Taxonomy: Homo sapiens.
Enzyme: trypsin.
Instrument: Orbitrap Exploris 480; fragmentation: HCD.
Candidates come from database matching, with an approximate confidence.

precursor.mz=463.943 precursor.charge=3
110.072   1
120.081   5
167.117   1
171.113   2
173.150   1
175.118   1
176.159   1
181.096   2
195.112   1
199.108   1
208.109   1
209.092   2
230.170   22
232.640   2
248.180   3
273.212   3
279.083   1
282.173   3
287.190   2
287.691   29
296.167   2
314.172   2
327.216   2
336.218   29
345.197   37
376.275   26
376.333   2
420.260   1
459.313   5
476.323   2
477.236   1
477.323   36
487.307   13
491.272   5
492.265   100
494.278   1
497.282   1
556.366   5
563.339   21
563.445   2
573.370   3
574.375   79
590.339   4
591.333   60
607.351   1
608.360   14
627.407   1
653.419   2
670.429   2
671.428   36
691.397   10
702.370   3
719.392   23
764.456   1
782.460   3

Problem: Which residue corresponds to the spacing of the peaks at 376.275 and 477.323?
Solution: It works out to 101.048, which fits threonine (T) (residue mass 101.048).

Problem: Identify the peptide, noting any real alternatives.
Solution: [TMT6plex]-DFVQPPTK[TMT6plex]
Match probability: 0.99

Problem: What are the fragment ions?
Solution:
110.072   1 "unknown"
120.081   5 "immonium F"
167.117   1 "PP-CO internal"
171.113   2 "PT-CO internal"
173.150   1 "unknown"
175.118   1 "unknown"
176.159   1 "unknown"
181.096   2 "PT-H2O internal"
195.112   1 "PP internal"
199.108   1 "PT internal"
208.109   1 "unknown"
209.092   2 "unknown"
230.170   22 "whole tag"
232.640   2 "unknown"
248.180   3 "unknown"
273.212   3 "unknown"
279.083   1 "unknown"
282.173   3 "unknown"
287.190   2 "unknown"
287.691   29 "y3++"
296.167   2 "unknown"
314.172   2 "unknown"
327.216   2 "y4-H2O++"
336.218   29 "y4++"
345.197   37 "b1"
376.275   26 "y1"
376.333   2 "unknown"
420.260   1 "unknown"
459.313   5 "y2-H2O"
476.323   2 "unknown"
477.236   1 "unknown"
477.323   36 "y2"
487.307   13 "unknown"
491.272   5 "unknown"
492.265   100 "b2"
494.278   1 "unknown"
497.282   1 "unknown"
556.366   5 "y3-H2O"
563.339   21 "a3"
563.445   2 "unknown"
573.370   3 "unknown"
574.375   79 "y3"
590.339   4 "unknown"
591.333   60 "b3"
607.351   1 "unknown"
608.360   14 "unknown"
627.407   1 "unknown"
653.419   2 "y4-H2O"
670.429   2 "unknown"
671.428   36 "y4"
691.397   10 "a4"
702.370   3 "b4-NH3"
719.392   23 "b4"
764.456   1 "unknown"
782.460   3 "y5-NH3"

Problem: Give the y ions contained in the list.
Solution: y1, y2, y3 and y4.

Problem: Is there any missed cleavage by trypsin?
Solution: No site was missed.

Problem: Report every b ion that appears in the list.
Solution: b1, b2, b3 and b4.

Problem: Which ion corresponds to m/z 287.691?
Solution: You are looking at y3++ at m/z 287.691, which corresponds to the last 3 residues (PTK), charge 2+.